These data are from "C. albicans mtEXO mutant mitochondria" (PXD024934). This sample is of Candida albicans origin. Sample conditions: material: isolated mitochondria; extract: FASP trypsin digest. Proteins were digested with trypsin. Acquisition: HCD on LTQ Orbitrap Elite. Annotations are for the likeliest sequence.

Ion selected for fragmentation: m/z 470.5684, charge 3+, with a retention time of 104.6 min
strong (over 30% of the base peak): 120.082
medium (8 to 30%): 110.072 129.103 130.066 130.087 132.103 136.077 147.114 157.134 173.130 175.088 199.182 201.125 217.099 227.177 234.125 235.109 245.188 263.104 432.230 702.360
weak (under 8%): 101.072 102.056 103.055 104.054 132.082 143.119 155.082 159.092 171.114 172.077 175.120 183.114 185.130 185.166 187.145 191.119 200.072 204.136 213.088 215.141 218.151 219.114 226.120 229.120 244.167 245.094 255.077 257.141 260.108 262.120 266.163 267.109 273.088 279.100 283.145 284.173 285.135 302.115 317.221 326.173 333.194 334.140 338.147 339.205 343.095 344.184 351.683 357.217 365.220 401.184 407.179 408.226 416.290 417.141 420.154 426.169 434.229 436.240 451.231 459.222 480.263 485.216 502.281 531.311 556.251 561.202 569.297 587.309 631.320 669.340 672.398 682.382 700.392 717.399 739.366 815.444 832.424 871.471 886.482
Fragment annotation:
ion	m/z
imm. E	102.056
imm. H	110.072
imm. F	120.082
y1-H2O	129.103
y1-NH3	130.087
y1	147.114
y3^2	183.114
y2-NH3	201.125
y2	218.151
a2	234.125
b2-NH3	245.094
b2	262.120
int DFA	334.140
int AEH	338.147
y6^2	351.683
y3	365.220
y7^2	408.226
int IAEH	451.231
int AEHF	485.216
y4	502.281
y5	631.320
y6	702.360
y7	815.444
y8	886.482
Candidate: NFDFAIAEHFAK (99%)
PTMs: none
Calculated mass: 1408.6776 Da
Intensity explained: 41%
Bonds covered: 9 of 11
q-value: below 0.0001
Protein: Heat shock protein homolog SSE1 (MSI3, Q96VB9)
Location: 236-247
Protein's organism: Candida albicans
Order not shown by the fragments: N1-F2, D3-F4